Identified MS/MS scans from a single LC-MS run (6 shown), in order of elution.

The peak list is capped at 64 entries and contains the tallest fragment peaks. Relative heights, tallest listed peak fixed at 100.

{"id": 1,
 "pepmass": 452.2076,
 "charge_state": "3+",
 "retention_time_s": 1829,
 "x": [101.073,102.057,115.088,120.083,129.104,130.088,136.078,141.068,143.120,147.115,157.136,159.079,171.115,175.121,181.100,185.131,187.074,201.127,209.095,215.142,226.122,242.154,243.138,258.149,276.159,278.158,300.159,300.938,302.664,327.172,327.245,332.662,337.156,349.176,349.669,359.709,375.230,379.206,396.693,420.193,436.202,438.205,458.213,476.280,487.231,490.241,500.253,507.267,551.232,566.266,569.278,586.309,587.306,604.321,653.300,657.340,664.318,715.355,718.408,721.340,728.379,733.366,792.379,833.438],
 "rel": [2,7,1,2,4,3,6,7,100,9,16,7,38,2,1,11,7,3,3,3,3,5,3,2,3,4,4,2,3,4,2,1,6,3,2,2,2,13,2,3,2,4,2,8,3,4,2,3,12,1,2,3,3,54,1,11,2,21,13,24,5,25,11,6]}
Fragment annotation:
175.121	y1
226.122	y3++
566.266	y4
653.300	y5
500.253	b4
569.278	b5-H2O
102.057	immonium E
120.083	immonium F
Peptide candidates:
1. RIDDSDSDFER 90%
Modifications: none | Molecular formula: C54H83N17O24 | Calculated mass: 1353.5797 Da | Source protein: Uncharacterized protein (CNY62_00430, A0A1D2L5Z1)

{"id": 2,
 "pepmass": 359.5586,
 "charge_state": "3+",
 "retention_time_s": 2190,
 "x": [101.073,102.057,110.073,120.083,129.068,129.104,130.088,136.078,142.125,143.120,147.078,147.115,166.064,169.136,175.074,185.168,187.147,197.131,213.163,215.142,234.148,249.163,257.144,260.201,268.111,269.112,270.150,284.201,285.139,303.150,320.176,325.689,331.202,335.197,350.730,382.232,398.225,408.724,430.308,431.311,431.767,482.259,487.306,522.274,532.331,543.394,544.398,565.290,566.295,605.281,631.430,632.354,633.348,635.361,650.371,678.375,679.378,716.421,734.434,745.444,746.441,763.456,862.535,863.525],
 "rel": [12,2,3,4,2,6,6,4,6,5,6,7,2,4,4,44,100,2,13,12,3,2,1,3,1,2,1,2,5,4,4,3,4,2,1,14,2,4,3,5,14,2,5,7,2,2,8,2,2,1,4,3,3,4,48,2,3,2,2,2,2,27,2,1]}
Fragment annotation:
147.115	y1
234.148	y2
331.202	y3
487.306	y4
650.371	y5
325.689	y5++
763.456	y6
382.232	y6++
862.535	y7
431.767	y7++
215.142	b2
129.104	y1-H2O
130.088	y1-NH3
633.348	y5-NH3
745.444	y6-H2O
197.131	b2-H2O
187.147	a2
185.168	IV-CO internal
213.163	IV internal
320.176	YR internal
532.331	VLYR internal
136.078	immonium Y
Peptide candidates:
1. TIVLYRPSK 99%
Modifications: none | Molecular formula: C50H85N13O13 | Calculated mass: 1075.6390 Da | Source protein: 50S RNA-binding protein (yqeI, A0A1D2LFP2)

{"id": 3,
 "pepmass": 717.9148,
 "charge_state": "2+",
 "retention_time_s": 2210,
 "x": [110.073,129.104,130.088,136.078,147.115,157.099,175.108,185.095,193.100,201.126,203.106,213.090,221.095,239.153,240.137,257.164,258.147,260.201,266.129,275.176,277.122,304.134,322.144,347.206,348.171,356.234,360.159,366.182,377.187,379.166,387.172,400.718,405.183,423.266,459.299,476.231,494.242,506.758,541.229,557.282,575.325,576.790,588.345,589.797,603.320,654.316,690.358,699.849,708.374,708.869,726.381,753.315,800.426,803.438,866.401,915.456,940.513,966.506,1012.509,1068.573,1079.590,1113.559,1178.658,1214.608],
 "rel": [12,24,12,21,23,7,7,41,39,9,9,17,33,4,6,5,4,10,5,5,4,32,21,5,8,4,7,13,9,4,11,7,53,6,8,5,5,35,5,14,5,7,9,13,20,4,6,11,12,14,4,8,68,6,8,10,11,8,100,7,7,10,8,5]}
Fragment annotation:
147.115	y1
275.176	y2
575.325	y5
690.358	y6
803.438	y7
966.506	y8
1079.590	y9
1178.658	y10
257.164	b2
356.234	b3
129.104	y1-H2O
130.088	y1-NH3
258.147	y2-NH3
239.153	b2-H2O
240.137	b2-NH3
136.078	immonium Y
Peptide candidates:
1. KQVLYLDSNVQK 90%
Modifications: none | Molecular formula: C64H107N17O20 | Calculated mass: 1433.7878 Da | Source protein: Bacteriocin transport accessory protein (BTBSAS_310005, A0A2X0S3K6)
Probable co-eluting peptide: GYTTPDPDEAQIK (2+, m/z 717.85): b2 221.095, y2 260.201, b3 322.144, y4 459.299, y5 588.345, y7 800.426, y8 915.456, y9 1012.509, y10 1113.559, y11 1214.608

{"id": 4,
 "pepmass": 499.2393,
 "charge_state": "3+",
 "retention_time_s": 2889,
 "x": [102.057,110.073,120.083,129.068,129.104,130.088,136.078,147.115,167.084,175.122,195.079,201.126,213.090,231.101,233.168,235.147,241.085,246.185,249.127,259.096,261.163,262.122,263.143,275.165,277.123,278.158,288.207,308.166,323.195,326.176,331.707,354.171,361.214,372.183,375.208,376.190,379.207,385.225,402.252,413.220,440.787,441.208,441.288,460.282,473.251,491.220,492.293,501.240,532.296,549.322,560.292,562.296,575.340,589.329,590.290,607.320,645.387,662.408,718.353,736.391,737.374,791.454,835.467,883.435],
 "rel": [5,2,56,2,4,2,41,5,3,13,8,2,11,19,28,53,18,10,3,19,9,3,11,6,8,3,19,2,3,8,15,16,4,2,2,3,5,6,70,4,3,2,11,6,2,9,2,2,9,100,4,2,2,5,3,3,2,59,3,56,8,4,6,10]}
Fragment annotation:
175.122	y1
288.207	y2
575.340	y4
110.073	immonium H
136.078	immonium Y
Peptide candidates:
1. MQYVDM[Oxidation]HTWLR 85%
2. M[Oxidation]QYVDMHTWLR 5%
The doubt is over which residue is modified.
Modifications: oxidation on M6 | Molecular formula: C66H98N18O18S2 | Calculated mass: 1494.6748 Da | Source protein: asparagine synthase (glutamine-hydrolyzing) (asnB, A0A1D2LRT6)

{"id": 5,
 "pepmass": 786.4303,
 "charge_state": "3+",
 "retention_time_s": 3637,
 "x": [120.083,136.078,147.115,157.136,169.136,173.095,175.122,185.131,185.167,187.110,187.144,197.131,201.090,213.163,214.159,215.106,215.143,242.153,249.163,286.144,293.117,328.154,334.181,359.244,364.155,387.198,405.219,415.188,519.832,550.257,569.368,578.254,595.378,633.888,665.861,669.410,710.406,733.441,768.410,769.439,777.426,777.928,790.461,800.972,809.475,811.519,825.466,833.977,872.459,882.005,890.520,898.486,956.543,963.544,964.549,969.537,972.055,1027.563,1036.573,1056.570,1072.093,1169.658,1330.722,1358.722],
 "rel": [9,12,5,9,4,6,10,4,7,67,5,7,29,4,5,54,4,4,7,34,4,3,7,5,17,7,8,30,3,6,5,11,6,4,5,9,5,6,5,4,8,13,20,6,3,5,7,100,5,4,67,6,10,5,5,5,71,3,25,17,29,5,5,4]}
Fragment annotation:
175.122	y1
359.244	y3
811.519	y7
519.832	y9++
569.368	y10++
633.888	y11++
669.410	y12++
733.441	y13++
790.461	y14++
833.977	y15++
890.520	y16++
972.055	y17++
1036.573	y18++
1072.093	y19++
215.106	b2
286.144	b3
415.188	b4
578.254	b5
825.466	y15-NH3++
882.005	y16-NH3++
963.544	y17-NH3++
1027.563	y18-H2O++
187.110	a2
550.257	a5
157.136	AI-CO internal
173.095	AE-CO internal
185.131	AI internal
201.090	AE internal
293.117	EY internal
364.155	AEY internal
136.078	immonium Y
Peptide candidates:
1. DVAEYISNQAEVARPLLEAIR 99%
Modifications: none | Molecular formula: C103H169N29O34 | Calculated mass: 2356.2387 Da

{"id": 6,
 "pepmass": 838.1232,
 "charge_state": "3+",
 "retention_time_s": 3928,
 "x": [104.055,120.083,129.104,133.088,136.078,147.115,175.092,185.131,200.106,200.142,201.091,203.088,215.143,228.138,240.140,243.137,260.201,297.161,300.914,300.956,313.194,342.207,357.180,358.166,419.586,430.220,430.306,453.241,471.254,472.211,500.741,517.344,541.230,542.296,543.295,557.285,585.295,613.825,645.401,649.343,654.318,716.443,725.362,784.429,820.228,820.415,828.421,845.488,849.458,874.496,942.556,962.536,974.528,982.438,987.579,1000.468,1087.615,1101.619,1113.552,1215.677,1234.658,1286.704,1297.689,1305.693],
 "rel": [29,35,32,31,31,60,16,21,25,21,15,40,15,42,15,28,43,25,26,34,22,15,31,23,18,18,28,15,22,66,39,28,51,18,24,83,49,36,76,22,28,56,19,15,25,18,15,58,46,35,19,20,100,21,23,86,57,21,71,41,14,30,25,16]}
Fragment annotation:
147.115	y1
260.201	y2
430.306	y4
517.344	y5
645.401	y7
716.443	y8
845.488	y9
974.528	y10
1087.615	y11
1215.677	y12
1286.704	y13
201.091	b2
471.254	b5
542.296	b6
1000.468	b10
500.741	b10++
1113.552	b11
557.285	b11++
613.825	b12++
1297.689	b13
649.343	b13++
129.104	y1-H2O
453.241	b5-H2O
654.318	b7-NH3
725.362	b8-NH3
982.438	b10-H2O
185.131	LA internal
200.106	AQ internal
200.142	AK internal
215.143	EI-CO internal
243.137	EI internal
313.194	LAQ internal
Peptide candidates:
1. EAAAKAEAEEILAQLEEAGASAVIK 98%
Modifications: none | Molecular formula: C108H182N28O40 | Calculated mass: 2511.3068 Da | Source protein: Large ribosomal subunit protein bL12 (rplL, A0A1D2L462)

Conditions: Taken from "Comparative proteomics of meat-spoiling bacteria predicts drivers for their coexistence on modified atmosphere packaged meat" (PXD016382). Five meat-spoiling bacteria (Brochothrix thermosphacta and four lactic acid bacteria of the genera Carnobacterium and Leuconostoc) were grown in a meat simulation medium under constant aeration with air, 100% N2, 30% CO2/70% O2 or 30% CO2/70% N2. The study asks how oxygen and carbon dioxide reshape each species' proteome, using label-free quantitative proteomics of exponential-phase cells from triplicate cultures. Experimental condition: material: bacterial cells; medium: meat simulation medium; time: exponential growth phase. Proteolysis: trypsin. Instrument = Q Exactive HF-X; fragmentation = HCD.